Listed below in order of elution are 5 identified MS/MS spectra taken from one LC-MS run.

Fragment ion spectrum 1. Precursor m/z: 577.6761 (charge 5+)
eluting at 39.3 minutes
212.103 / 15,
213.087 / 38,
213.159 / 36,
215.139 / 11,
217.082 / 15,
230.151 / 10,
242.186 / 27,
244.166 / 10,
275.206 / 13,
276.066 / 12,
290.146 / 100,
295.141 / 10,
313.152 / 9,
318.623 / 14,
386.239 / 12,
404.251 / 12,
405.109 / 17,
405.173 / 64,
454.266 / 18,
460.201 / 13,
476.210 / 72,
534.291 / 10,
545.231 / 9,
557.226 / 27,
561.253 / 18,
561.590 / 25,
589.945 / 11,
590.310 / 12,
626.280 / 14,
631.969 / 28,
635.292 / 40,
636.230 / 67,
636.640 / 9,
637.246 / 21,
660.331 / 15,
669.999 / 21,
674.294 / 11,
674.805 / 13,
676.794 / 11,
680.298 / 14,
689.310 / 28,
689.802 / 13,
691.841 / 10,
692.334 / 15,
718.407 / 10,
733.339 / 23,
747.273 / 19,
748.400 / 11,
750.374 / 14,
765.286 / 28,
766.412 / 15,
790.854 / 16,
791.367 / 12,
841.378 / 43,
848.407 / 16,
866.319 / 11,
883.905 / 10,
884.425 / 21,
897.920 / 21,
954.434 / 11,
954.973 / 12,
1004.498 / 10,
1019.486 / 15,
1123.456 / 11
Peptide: LVTDLTKVHKEC[Carbamidomethyl]C[Carbamidomethyl]HGDLLEC[Carbamidomethyl]ADDR, 0.90
Assigned peaks: b2 213.159, y2 290.146, y5^2+ 318.623, b7^2+ 386.239, y3 405.173, y4 476.210, y9-17^2+ 545.231, b16^3+ 631.969, y6-18 747.273, b19^3+ 750.374, y6 765.286

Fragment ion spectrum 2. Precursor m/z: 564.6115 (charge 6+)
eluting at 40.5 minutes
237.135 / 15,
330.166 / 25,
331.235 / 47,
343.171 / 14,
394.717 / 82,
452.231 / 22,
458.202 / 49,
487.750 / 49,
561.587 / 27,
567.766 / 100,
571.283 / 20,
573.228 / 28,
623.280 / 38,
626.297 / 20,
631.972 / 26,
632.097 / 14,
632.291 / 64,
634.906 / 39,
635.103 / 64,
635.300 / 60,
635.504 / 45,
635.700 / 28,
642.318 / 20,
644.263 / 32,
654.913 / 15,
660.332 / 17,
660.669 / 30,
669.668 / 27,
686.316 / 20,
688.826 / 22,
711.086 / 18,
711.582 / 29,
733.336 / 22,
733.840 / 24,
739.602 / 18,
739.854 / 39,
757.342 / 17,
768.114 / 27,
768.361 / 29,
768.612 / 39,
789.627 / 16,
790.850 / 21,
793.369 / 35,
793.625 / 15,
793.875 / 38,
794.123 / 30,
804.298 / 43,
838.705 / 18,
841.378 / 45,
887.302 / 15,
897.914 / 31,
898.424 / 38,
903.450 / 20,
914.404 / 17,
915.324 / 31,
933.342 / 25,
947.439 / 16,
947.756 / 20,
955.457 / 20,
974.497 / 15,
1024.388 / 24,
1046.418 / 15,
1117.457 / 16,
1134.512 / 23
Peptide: LVTDLTKVHKEC[Carbamidomethyl]C[Carbamidomethyl]HGDLLEC[Carbamidomethyl]ADDRADLAK, 0.90
Assigned peaks: int(TDL) 330.166, y3 331.235, int(DRA) 343.171, y7^2+ 394.717, y8^2+ 452.231, int(ADDR) 458.202, y9^2+ 487.750, y10^2+ 567.766, y11-18^2+ 623.280, b16^3+ 631.972, y11^2+ 632.291, b17^3+ 669.668, y12^2+ 688.826, y14-18^2+ 793.875, y8 903.450, b16^2+ 947.439, y24^3+ 947.756, y9 974.497, y10 1134.512

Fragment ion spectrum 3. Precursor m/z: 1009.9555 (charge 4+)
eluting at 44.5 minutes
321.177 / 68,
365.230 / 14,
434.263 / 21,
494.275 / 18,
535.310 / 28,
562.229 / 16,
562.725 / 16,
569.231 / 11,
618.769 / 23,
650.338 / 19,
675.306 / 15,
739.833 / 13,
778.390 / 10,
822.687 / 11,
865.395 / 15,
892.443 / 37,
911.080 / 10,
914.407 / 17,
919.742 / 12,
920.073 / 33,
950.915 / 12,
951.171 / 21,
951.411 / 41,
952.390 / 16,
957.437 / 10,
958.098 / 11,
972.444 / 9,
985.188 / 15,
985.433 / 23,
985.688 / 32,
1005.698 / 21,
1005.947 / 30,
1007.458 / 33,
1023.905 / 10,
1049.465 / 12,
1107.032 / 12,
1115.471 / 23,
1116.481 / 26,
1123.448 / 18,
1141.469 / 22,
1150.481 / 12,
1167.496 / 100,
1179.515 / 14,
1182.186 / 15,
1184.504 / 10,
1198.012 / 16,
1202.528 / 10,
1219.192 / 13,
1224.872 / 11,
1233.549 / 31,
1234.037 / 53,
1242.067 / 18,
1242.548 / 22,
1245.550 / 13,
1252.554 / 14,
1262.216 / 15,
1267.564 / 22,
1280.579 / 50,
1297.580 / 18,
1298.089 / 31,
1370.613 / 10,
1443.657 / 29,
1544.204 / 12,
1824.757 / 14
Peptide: VHKEC[Carbamidomethyl]C[Carbamidomethyl]HGDLLEC[Carbamidomethyl]ADDRADLAKYIC[Carbamidomethyl]DNQDTISSK, 0.99
Assigned peaks: y3 321.177, b3 365.230, y4 434.263, b4 494.275, y5 535.310, b9^2+ 562.229, b10^2+ 618.769, y6 650.338, b11^2+ 675.306, b12^2+ 739.833, y7 778.390, b21^3+ 822.687, b22^3+ 865.395, y8 892.443, b23^3+ 919.742, b23^3+ M+1 920.073, b7 951.411, b24^3+ 957.437, y33^4+ 985.188, y33^4+ M+1 985.433, y33^4+ M+2 985.688, parent-17^4+ 1005.698, parent-17^4+ M+1 1005.947, y9 1007.458, y19^2+ 1107.032, b9 1123.448, b19^2+ 1141.469, y10-17 1150.481, y10 1167.496, b20^2+ 1198.012, y31^3+ 1224.872, b21^2+ 1233.549, y32^3+ 1267.564, y11 1280.579, b22^2+ 1297.580, b22^2+ M+1 1298.089, b23-17^2+ 1370.613, y12 1443.657, b15 1824.757

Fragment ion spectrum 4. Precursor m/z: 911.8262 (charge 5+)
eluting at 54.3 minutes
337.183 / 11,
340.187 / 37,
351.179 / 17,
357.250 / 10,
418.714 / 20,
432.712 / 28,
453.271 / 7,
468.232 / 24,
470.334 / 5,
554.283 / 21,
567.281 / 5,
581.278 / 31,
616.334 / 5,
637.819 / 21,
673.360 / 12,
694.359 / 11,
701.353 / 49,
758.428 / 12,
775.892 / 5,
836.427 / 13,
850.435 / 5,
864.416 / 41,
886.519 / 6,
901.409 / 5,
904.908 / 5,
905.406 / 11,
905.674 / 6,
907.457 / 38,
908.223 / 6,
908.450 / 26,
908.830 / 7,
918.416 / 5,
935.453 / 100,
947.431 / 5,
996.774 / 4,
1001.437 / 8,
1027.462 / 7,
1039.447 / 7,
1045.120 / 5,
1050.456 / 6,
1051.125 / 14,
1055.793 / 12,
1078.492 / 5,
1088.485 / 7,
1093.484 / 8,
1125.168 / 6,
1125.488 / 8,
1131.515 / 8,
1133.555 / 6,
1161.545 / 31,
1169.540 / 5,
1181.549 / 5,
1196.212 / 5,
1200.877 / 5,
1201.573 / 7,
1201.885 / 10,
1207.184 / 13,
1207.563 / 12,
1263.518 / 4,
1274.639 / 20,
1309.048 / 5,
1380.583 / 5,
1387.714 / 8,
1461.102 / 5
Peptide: RHPYFYAPELLYYANK[Acetyl]YNGVFQEC[Carbamidomethyl]C[Carbamidomethyl]QAEDKGAC[Carbamidomethyl]LLPK, 0.90
Assigned peaks: int(PEL) 340.187, b5^2+ 351.179, y3 357.250, b6^2+ 432.712, int(PELL) 453.271, b7^2+ 468.232, y4 470.334, b4 554.283, b9^2+ 581.278, int(PELLY) 616.334, b10^2+ 637.819, a5 673.360, b11^2+ 694.359, b5 701.353, y7 758.428, b12^2+ 775.892, b6 864.416, y8 886.519, a7 907.457, parent-18^5+ 908.223, b7-17 918.416, b7 935.453, y17^2+ 1027.462, a9 1133.555, b9 1161.545, y30^3+ 1207.563, b10 1274.639, b11 1387.714

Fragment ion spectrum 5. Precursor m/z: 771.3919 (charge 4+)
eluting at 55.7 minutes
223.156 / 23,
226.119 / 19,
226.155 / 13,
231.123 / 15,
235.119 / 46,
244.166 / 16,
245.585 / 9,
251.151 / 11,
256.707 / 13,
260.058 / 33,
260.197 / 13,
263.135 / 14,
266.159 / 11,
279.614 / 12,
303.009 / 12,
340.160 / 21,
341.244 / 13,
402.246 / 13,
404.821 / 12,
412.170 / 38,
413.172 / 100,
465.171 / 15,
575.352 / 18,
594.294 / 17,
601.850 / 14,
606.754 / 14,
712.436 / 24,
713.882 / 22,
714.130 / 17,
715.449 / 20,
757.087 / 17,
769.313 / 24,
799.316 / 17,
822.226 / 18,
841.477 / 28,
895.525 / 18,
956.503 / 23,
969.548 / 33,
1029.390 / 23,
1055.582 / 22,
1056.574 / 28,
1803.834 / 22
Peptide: DDPHAC[Carbamidomethyl]YSTVFDKLKHLVDEPQNLIK, 0.90
Assigned peaks: y4^2+ 244.166, y2 260.197, int(PQN) 340.160, b4 465.171, y6 712.436, y7 841.477, y15^2+ 895.525, y8 956.503, y9 1055.582

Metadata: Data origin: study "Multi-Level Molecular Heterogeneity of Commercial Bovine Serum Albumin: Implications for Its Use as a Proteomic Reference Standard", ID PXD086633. Source organism: Bos taurus. Conditions of this sample: material: commercial serum albumin preparation; commercial source: Amersham/GE Healthcare; extract: reduced, carbamidomethylated, trypsin digest. Proteolysis was carried out with trypsin. Instrument = Q Exactive; fragmentation = HCD.